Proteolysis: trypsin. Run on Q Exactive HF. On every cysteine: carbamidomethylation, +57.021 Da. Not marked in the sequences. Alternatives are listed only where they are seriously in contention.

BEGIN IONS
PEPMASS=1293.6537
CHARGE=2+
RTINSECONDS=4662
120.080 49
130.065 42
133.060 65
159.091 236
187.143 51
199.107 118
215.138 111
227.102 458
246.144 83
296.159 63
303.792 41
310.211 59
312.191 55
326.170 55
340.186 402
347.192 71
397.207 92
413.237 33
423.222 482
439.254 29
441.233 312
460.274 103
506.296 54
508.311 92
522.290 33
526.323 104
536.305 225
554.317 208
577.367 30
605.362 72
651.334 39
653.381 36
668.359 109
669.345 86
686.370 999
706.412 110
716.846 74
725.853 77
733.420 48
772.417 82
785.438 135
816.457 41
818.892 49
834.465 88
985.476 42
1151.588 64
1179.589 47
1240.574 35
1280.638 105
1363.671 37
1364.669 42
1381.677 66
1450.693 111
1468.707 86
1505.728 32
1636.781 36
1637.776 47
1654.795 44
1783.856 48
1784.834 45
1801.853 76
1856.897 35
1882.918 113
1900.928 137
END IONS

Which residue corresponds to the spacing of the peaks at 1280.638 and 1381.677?
Taking the difference yields 101.039, in agreement with threonine (T), residue mass 101.048.

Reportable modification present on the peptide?
No, nothing to report.

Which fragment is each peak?
133.06 [y1+] | 246.14 [y2+] | 347.19 [y3+] | 460.27 [y4+] | 686.37 [y6+] | 785.44 [y7+] | 199.11 [b2+] | 296.16 [b3+] | 397.21 [b4+] | 706.41 [b7+] | 834.47 [b8+] | 1151.59 [b11+] | 1280.64 [b12+] | 1381.68 [b13+] | 1468.71 [b14+] | 1654.80 [b15+] | 1801.85 [b16+] | 1900.93 [b17+] | 668.36 [y6-H2O+] | 669.35 [y6-NH3+] | 816.46 [b8-H2O+] | 1363.67 [b13-H2O+] | 1450.69 [b14-H2O+] | 1636.78 [b15-H2O+] | 1637.78 [b15-NH3+] | 1783.86 [b16-H2O+] | 1784.83 [b16-NH3+] | 1882.92 [b17-H2O+] | 187.14 [internal LT-CO] | 215.14 [internal LT] | 227.10 [internal PE] | 310.21 [internal PLV] | 312.19 [internal TPL] | 326.17 [internal VPE] | 340.19 [internal PEL] | 439.25 [internal VPEL] | 441.23 [internal PELT] | 506.30 [internal PPTPL] | 508.31 [internal PTPLV] | 554.32 [internal PELTL] | 605.36 [internal PPTPLV] | 120.08 [immonium F] | 159.09 [immonium W] | 1364.67 [b13-H2O+ iso1]

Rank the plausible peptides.
TPPTPLVQTSEETSWFVPELTLN
How sure: 99%

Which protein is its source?
Uncharacterized protein LOC116287357 (LOC116287357, A0A6P8H0D8, Actinia tenebrosa), residues 402 to 424.

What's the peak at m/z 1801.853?
m/z 1801.853 represents b16+, namely the first 16 residues (TPPTPLVQTSEETSWF), charge 1+.